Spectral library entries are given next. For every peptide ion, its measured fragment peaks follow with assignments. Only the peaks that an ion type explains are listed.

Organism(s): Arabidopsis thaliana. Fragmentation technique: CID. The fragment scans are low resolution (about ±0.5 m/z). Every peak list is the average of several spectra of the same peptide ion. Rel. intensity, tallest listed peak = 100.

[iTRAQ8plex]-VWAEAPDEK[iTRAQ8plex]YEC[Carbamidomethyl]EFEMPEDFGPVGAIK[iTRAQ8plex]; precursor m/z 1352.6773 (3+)
BEGIN PEAKS
451.4 : 17 y1+
661.4 : 9 b3+
692.3 : 8 y4+
861.5 : 23 b5+
862.5 : 8 b5+ isotope
888.5 : 8 y6+
945.6 : 16 y7+
964.0 : 16 b11++
1073.6 : 15 b7+
1074.5 : 10 b7+ isotope
1092.6 : 51 y8+
1093.6 : 19 y8+ isotope
1109.0 : 15 b13++
1182.4 : 17 b14++
1246.9 : 65 b15++
1303.3 : 16 b16-H2O++
1312.4 : 100 b16++
1433.8 : 54 y11+
1434.7 : 37 y11+ isotope
1482.9 : 54 b19++
1492.6 : 13 y20++
1556.1 : 13 b20++
1564.8 : 15 y12+
1565.8 : 12 y12+ isotope
1598.3 : 13 y22++
1634.3 : 14 y23++
1635.0 : 10 b9+
1734.1 : 9 y25++
END PEAKS
Conf.: 99%